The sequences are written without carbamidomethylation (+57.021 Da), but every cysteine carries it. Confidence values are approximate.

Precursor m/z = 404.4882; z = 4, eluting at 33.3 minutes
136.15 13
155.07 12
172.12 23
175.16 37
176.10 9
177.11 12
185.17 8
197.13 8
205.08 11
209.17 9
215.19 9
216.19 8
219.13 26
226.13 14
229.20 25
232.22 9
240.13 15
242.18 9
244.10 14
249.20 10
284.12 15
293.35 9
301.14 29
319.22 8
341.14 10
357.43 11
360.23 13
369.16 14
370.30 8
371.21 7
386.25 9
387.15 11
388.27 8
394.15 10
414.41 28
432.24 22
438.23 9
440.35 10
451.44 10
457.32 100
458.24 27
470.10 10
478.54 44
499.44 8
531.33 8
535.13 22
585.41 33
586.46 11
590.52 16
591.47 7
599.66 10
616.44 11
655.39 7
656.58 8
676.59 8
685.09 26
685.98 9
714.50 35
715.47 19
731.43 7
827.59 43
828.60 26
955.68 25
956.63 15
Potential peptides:
1. VFGNEIKLEKPKGR [0.99]
Modified residues: none
Elemental formula: C73H123N21O20
Calculated mass: 1613.9253 Da
Precursor mass error: -1.0 ppm
Organism: Mus musculus
Observed mass: 1613.924 Da
Order taken from the database: V1-F2
Ions assigned: y1 = 175.16; y2-NH3 = 215.19; a2 = 219.13; b2-H2O or y4^2 = 229.20; y2 = 232.22; y5^2 = 293.35; y3 = 360.23; y7^2 = 414.41; y4-NH3 = 440.35; b8^2 = 451.44; y4 = 457.32; y4 iso1 = 458.24; y8^2 = 478.54; y9^2 = 535.13; y5 = 585.41; y5 iso1 = 586.46; y10^2 = 599.66; y11^2 = 656.58; y12^2 = 685.09; y6 = 714.50; y6 iso1 = 715.47; y7 = 827.59; y7 iso1 = 828.60; y8 = 955.68; y8 iso1 = 956.63

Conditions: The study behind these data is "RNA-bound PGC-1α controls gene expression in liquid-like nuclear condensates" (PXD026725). Material from Mus musculus was analysed. The study asks how the C-terminal domain of the transcriptional coactivator PGC-1α binds RNA and assembles protein complexes in muscle cells. Recombinant His-tagged PGC-1α CTD was used to pull down interacting proteins from C2C12 myotube nuclear extracts, with or without RNase treatment, against no-bait controls; TMT proteomics was also performed. Digestion enzyme: trypsin. Fragment m/z values are accurate only to about 0.5.